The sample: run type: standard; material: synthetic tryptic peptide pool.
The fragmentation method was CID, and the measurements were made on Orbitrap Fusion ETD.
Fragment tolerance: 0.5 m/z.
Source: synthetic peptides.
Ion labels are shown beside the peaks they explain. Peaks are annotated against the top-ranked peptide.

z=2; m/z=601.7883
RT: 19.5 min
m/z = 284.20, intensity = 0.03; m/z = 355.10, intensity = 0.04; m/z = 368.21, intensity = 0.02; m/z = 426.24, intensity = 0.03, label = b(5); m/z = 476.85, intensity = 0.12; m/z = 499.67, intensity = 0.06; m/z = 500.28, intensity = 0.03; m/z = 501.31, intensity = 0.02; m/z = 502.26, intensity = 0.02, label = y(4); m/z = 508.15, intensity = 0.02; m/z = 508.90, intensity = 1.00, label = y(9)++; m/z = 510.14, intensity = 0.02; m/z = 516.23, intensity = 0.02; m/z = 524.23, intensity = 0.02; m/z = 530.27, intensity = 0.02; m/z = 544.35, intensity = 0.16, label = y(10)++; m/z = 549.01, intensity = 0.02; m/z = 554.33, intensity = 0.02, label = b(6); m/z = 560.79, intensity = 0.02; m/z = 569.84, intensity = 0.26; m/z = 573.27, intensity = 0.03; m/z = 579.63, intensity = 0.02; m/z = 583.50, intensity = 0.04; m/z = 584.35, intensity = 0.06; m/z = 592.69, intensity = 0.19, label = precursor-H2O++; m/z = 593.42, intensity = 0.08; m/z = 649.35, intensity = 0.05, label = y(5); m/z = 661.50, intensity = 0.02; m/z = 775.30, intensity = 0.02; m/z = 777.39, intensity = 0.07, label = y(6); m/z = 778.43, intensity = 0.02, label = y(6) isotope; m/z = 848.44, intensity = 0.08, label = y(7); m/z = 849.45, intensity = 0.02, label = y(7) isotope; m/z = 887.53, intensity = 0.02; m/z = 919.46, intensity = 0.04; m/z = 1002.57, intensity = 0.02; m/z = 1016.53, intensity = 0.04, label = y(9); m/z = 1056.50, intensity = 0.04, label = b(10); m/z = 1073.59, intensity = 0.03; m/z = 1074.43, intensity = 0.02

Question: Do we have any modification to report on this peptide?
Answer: Yes. On the peptide: oxidation on M8.

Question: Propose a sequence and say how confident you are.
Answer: DAPAAQFM(+15.99)AHK (confidence 0.99)

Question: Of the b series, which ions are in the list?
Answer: b5, b6 and b10.